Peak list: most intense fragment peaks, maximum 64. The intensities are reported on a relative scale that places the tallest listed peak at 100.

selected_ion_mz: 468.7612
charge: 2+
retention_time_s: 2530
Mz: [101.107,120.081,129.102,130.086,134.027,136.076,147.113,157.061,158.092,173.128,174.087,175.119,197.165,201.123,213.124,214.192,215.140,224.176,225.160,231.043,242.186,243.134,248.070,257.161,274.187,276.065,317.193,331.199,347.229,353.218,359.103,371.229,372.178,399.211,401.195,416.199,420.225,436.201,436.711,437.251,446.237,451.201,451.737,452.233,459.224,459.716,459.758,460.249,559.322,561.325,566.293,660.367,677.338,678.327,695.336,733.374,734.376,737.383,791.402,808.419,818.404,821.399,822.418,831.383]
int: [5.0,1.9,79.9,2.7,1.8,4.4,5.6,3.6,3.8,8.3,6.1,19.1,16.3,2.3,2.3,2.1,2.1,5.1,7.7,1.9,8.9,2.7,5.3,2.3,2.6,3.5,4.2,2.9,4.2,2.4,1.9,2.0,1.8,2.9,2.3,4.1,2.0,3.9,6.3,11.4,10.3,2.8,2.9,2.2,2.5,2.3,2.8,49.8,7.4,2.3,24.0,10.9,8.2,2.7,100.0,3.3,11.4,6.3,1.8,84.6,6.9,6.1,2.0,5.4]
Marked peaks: 175.12 = y1 | 274.19 = y2 | 437.25 = y3 | 566.29 = y4 | 695.34 = y5 | 808.42 = y6 | 242.19 = b2 | 371.23 = b3 | 158.09 = y1-NH3 | 257.16 = y2-NH3 | 420.23 = y3-NH3 | 224.18 = b2-H2O | 225.16 = b2-NH3 | 353.22 = b3-H2O | 101.11 = a1 | 214.19 = a2 | 459.76 = parent-H2O(2+) | 460.25 = parent-NH3(2+) | 215.14 = internal LE-CO | 243.13 = internal LE | 372.18 = internal LEE | 136.08 = Y immonium
Candidate sequences:
1. KLEEYVR	almost certain
Modifications: none | Bonds covered: 6 of 6 | Precursor neutral mass: 935.508 Da | Residues the ladder does not order: none

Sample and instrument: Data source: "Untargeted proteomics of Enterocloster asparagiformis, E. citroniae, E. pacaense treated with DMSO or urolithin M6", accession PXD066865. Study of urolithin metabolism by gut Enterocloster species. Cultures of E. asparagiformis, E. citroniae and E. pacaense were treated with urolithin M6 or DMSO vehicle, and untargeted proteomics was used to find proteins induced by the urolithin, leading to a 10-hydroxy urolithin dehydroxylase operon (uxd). The sample: material: cell lysate; treatment: vehicle (DMSO); time: 4 h. Protease used: trypsin. The experiment used Orbitrap Fusion as its mass spectrometer.